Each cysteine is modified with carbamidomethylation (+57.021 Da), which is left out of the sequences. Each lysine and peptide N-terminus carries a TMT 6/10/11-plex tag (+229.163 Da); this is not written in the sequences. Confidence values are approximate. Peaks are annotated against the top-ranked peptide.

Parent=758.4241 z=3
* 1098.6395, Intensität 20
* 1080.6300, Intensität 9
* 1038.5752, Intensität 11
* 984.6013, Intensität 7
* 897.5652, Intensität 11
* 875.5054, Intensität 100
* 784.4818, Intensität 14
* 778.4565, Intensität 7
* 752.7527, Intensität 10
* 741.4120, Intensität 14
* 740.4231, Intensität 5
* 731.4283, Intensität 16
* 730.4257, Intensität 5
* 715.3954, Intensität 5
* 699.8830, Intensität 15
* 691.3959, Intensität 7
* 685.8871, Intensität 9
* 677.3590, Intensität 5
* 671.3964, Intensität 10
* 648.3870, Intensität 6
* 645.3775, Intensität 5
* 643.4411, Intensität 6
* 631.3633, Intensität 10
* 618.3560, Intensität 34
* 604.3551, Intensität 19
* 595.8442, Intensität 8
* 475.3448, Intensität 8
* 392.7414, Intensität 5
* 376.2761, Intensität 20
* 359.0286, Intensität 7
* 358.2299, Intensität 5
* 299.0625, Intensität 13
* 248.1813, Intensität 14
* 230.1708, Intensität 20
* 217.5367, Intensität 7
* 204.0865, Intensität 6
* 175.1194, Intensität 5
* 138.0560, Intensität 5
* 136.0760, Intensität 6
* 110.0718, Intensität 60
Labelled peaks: [(875.51, "y6"), (110.07, "imm. H"), (618.36, "b9++"), (230.17, "whole tag"), (1098.64, "b8"), (376.28, "y1"), (699.88, "b10++"), (784.48, "b5"), (1038.58, "y7"), (897.57, "b6"), (671.40, "b4"), (752.75, "p-NH3+++"), (1080.63, "b8-H2O"), (475.34, "y2"), (984.60, "b7"), (778.46, "y5"), (136.08, "imm. Y"), (358.23, "b1")]
Putative peptide: QAEILLSNHYPSSEVK
Match confidence: confident
PTMs: only the fixed ones | Theoretical neutral mass: 2272.2469 Da | Precursor error: +1.6 ppm | Bonds covered: 11 of 15 | Protein: Nuclear pore membrane glycoprotein 210 (Nup210, P11654)

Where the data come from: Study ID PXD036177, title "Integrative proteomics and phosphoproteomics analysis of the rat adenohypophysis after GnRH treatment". Sample source (organism): Rattus norvegicus. The sample: material: adenohypophysis; multiplexed conditions: negative control and GnRH (gonadorelin) treated. Digestion: trypsin. The spectra come from Q Exactive HF, and fragmentation was by HCD.